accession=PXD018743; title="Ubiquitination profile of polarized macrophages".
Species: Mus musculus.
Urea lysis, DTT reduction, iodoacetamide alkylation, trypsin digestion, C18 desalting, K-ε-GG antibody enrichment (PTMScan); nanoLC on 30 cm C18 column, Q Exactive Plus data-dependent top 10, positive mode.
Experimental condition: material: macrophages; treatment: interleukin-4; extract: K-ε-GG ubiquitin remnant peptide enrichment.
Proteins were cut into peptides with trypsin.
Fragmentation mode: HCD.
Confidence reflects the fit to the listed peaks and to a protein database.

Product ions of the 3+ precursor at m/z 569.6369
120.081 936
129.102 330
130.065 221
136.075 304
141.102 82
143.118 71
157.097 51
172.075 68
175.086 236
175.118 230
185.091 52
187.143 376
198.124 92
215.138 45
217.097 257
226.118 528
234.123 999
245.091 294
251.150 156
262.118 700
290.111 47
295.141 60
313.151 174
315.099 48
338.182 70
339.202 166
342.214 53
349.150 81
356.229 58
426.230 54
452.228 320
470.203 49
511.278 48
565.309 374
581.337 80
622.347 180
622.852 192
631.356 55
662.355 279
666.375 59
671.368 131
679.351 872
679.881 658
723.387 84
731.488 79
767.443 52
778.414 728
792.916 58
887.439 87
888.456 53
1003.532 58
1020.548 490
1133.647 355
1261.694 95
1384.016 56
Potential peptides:
  NFSPQIK(+114.04)VNLNYR | near certain
Modified residues: a diglycine remnant of ubiquitin on K7 | Elemental formula: C76H119N23O22 | Bond coverage: 11 of 12 | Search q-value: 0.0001 | Species: Mus musculus | Measured neutral mass: 1705.889 Da
Ion assignments:
ion	m/z
Imm-F	120.081
Imm-Y	136.075
internal SP-CO	157.097
y(1)	175.118
internal SP	185.091
internal PQ-CO	198.124
internal PQ	226.118
a(2)	234.123
b(2)-NH3	245.091
b(2)	262.118
internal SPQ-H2O	295.141
internal SPQ	313.151
y(2)	338.182
internal PQI	339.202
internal K(+114.04)V	342.214
b(3)	349.150
internal IK(+114.04)	356.229
internal SPQI	426.230
y(3)	452.228
y(4)	565.309
internal PQIK(+114.04)	581.337
y(9)^2+	631.356
y(10)-NH3^2+	671.368
y(5)	679.351
y(10)^2+	679.881
y(11)^2+	723.387
y(6)	778.414
y(7)-NH3	1003.532
y(7)	1020.548
y(8)	1133.647
y(9)	1261.694